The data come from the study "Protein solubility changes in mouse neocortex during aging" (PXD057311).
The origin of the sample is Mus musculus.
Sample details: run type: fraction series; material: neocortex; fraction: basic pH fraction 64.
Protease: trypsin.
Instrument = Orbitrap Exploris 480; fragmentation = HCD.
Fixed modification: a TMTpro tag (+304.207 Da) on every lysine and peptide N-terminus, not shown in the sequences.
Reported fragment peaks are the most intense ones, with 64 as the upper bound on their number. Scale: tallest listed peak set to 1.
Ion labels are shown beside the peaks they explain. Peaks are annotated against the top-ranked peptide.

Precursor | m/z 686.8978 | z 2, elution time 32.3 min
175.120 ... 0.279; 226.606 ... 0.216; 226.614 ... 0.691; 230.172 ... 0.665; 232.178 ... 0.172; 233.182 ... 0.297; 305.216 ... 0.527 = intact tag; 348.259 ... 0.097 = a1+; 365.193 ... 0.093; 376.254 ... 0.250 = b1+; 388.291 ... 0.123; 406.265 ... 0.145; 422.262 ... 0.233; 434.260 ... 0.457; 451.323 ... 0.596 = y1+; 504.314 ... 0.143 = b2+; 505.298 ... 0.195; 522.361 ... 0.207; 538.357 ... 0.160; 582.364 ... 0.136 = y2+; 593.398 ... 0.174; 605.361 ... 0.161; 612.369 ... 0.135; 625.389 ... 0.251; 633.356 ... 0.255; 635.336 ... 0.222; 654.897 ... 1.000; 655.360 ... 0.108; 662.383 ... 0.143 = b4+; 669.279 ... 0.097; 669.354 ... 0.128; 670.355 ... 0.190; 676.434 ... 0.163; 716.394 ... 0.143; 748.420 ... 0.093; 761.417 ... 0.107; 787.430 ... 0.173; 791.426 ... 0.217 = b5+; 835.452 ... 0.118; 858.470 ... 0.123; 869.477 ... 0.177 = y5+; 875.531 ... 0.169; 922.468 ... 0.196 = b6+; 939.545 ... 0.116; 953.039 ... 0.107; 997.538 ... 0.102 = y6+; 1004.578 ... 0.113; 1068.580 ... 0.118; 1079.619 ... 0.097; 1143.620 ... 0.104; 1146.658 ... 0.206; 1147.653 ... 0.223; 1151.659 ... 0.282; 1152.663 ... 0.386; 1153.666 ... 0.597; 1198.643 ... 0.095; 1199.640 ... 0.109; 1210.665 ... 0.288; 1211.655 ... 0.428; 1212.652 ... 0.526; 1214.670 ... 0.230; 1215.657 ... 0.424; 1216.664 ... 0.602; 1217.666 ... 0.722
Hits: {"AQSAEMK": 0.90}
Modified residues: only the fixed ones
Theoretical neutral mass: 1371.7677 Da
Precursor error: +9.7 ppm
Explained intensity: 16%
Backbone bonds with an ion: 5 of 6
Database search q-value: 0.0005
Protein's organism: Mus musculus
Measured neutral mass: 1371.781 Da